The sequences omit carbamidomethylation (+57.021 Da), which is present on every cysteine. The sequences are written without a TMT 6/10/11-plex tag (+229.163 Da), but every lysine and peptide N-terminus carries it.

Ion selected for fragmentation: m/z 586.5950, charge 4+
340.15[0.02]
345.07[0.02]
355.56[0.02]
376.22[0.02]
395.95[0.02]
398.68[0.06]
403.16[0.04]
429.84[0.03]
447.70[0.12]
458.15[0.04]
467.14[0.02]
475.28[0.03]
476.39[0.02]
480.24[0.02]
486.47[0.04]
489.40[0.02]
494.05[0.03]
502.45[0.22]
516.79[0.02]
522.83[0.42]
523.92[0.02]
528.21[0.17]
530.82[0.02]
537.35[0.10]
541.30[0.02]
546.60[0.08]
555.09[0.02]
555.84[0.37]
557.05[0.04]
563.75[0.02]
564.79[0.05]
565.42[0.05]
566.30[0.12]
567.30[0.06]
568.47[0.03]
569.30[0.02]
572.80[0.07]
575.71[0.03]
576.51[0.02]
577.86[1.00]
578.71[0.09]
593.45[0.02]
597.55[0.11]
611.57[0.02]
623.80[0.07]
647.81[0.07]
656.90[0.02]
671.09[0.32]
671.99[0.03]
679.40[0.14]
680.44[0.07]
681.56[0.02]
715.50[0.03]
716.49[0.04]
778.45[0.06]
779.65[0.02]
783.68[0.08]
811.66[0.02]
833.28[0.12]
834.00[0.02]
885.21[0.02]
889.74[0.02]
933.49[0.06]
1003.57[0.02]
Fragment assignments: 403.16 = y3 | 447.70 = b7^3 | 480.24 = b2 | 502.45 = y8^2 | 522.83 = b9^3 | 555.84 = b10^3 | 566.30 = y4 | 567.30 = y4+i | 597.55 = b6^2 | 671.09 = b7^2 | 679.40 = y5 | 680.44 = y5+i | 778.45 = y6 | 779.65 = y6+i | 783.68 = b9^2 | 833.28 = b10^2 | 889.74 = b11^2
Leading candidate: IHNKLEFPQVLYLDR
Probability: 99%
Other contenders: n/a
Mods: only the fixed ones; Formula: C104[13C]8H177N25[15N]2O27; Theoretical neutral mass: 2342.3516 Da; Precursor mass error: -0.3 ppm; Intensity explained: 46%; Bonds covered: 7 of 14; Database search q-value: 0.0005; Protein: Ubiquitin carboxyl-terminal hydrolase 25 (USP25, Q9UHP3); Species: Homo sapiens; Measured neutral mass: 2342.351 Da

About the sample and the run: Taxonomy: Homo sapiens. Experimental condition: fraction: 5. The proteins underwent trypsin digestion. Fragment spectra were generated by CID and measured on Orbitrap Fusion Lumos. The fragment scans are low resolution (about ±0.5 m/z).